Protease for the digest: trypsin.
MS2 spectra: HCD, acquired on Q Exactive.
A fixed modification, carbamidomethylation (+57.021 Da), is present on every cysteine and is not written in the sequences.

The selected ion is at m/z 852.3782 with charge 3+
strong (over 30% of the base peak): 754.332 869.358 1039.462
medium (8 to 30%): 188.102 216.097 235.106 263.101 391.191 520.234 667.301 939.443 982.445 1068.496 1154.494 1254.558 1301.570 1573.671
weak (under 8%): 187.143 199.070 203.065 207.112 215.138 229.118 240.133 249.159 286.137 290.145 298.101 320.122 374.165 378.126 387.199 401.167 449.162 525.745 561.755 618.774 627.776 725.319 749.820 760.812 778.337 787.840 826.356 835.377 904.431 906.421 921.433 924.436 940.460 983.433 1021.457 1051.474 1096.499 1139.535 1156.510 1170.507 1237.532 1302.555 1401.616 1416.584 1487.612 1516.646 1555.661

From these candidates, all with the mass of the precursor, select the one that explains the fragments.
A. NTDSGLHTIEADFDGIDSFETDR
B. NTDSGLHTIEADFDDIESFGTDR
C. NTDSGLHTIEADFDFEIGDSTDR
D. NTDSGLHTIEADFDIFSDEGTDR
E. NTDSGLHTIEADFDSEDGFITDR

A, namely NTDSGLHTIEADFDGIDSFETDR. Number of matched b and y ions: 24 for A, 20 for B, 19 for C, 19 for D and 19 for E.

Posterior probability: 99%
Ions assigned: 290.145 [y2] | 391.191 [y3] | 520.234 [y4] | 667.301 [y5] | 754.332 [y6] | 869.358 [y7] | 982.445 [y8] | 1039.462 [y9] | 1154.494 [y10] | 1301.570 [y11] | 1416.584 [y12] | 1487.612 [y13] | 1170.507 [y21²⁺] | 216.097 [b2] | 725.319 [b7] | 826.356 [b8] | 939.443 [b9] | 1068.496 [b10] | 1139.535 [b11] | 1254.558 [b12] | 627.776 [b12²⁺] | 1401.616 [b13] | 1516.646 [b14] | 1573.671 [b15] | 374.165 [y3-NH3] | 1021.457 [y9-H2O] | 199.070 [b2-NH3] | 921.433 [b9-H2O] | 1051.474 [b10-NH3] | 525.745 [b10-H2O²⁺] | 561.755 [b11-NH3²⁺] | 1237.532 [b12-NH3] | 618.774 [b12-H2O²⁺] | 749.820 [b14-H2O²⁺] | 1555.661 [b15-H2O] | 778.337 [b15-H2O²⁺] | 835.377 [b16-NH3²⁺] | 188.102 [a2] | 187.143 [int TI-CO] | 203.065 [int DS] | 207.112 [int SF-CO] | 215.138 [int TI] | 229.118 [int ID] | 235.106 [int SF] | 263.101 [int DF] | 286.137 [int DGI] | 320.122 [int FDG] | 378.126 [int DFD] | 401.167 [int DGID] | 449.162 [int ADFD]